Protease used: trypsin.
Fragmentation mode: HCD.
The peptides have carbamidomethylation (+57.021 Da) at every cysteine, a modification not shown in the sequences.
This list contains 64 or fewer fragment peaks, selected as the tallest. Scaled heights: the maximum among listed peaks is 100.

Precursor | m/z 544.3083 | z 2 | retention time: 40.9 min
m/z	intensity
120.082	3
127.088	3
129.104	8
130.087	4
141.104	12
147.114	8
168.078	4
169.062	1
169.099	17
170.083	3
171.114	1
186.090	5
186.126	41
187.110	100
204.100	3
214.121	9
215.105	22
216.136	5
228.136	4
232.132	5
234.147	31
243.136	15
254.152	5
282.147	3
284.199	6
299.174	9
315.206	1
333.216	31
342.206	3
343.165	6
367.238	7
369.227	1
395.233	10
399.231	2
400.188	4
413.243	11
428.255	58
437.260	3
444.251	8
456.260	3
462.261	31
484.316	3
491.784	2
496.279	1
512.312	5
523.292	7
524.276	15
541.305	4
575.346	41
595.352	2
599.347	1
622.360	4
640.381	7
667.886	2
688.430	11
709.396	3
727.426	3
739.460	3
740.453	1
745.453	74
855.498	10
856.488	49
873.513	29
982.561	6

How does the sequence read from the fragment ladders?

The 2+ precursor at m/z 544.3083 corresponds to a neutral mass of 1086.602 Da.

y ions, from the C-terminus, starting at water plus a proton (19.018):
y1 147.114: +128.096 = K
y2 234.147: +87.033 = S
y3 333.216: +99.069 = V
y4 462.261: +129.045 = E
y5 575.346: +113.085 = L/I
y6 688.430: +113.084 = L/I
y7 745.453: +57.023 = G
y8 873.513: +128.060 = Q
Final y -> MH+: 214.10 = a mass that would fit D + V

b series from the N-terminal end, starting value H+ (1.007):
b2 215.105: +214.098 = a mass that would fit D + V
b3 343.165: +128.060 = Q
b4 400.188: +57.023 = G

Reading, N- to C-terminus: [214.098 Da]QGLLEVSK (unresolved stretches are given as masses). I and L are not distinguished.

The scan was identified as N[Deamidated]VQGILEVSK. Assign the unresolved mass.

N[Deamidated]V weighs 214.095, for the gap of 214.098.
Peptide mass: 1086.592 Da (calculated).

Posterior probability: 99%
Peak assignments: 187.11 = a2; 745.45 = y7; 428.26 = y8-H2O++; 856.49 = y8-NH3; 575.35 = y5; 333.22 = y3; 462.26 = y4; 234.15 = y2; 873.51 = y8; 215.11 = b2; 243.14 = LE internal; 688.43 = y6; 413.24 = GILE internal; 855.50 = y8-H2O; 299.17 = QGI internal; 147.11 = y1; 129.10 = y1-H2O; 444.25 = y4-H2O; 284.20 = GIL internal; 343.17 = b3; 216.14 = y2-H2O; 186.09 = QG internal; 130.09 = y1-NH3; 400.19 = b4; 228.14 = VQ internal; 342.21 = LEV internal; 437.26 = y8++; 315.21 = y3-H2O; 171.11 = GI internal